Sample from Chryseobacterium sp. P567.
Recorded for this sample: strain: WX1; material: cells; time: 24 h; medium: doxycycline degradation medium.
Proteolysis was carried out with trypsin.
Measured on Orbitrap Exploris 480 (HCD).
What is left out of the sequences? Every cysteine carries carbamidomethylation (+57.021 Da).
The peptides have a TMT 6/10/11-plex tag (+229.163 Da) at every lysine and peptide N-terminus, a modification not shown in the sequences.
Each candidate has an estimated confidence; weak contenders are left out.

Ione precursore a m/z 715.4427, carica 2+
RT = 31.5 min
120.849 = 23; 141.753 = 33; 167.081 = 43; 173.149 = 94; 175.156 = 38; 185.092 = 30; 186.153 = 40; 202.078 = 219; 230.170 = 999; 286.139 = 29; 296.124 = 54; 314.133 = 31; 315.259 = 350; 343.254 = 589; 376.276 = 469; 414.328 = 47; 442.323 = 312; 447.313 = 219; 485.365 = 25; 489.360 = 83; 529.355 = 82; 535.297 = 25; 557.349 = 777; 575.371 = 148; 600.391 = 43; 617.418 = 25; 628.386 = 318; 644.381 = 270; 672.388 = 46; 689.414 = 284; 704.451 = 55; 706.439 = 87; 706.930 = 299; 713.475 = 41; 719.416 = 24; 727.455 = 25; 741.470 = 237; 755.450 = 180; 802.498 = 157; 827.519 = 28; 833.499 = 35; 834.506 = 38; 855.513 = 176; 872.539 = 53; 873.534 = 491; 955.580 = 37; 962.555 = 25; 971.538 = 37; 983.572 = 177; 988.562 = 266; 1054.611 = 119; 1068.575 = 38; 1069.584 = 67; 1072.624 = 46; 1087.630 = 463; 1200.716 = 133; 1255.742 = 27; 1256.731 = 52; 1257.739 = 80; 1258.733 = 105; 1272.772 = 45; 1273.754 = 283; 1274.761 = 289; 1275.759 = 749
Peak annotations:
mz,ion
376.276,y1 +K
447.313,y2 +A
575.371,y3 +Q
689.414,y4 +N
802.498,y5 +L
873.534,y6 +A
988.562,y7 +D
1087.630,y8 +V
343.254,b1 +I
442.323,b2 +V
557.349,b3 +D
628.386,b4 +A
741.470,b5 +L
855.513,b6 +N
983.572,b7 +Q
1054.611,b8 +A
672.388,y4-NH3
971.538,y7-NH3
315.259,a1
414.328,a2
529.355,a3
600.391,a4
713.475,a5
827.519,a6
955.580,a7
706.439,precursor-H2O++
706.930,precursor-NH3++
286.139,int(VDA)
230.170,whole tag
Proposed peptides:
1. IVDALNQAK: 99%
Calculated monoisotopic mass: 1428.8706 Da
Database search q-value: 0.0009
From protein: ATP synthase subunit b (atpF, A0A1Z3W0T9)
Residues: 45-53
Observed mass: 1428.871 Da
Cleavage: one end was not made by the enzyme
Order taken from the database: none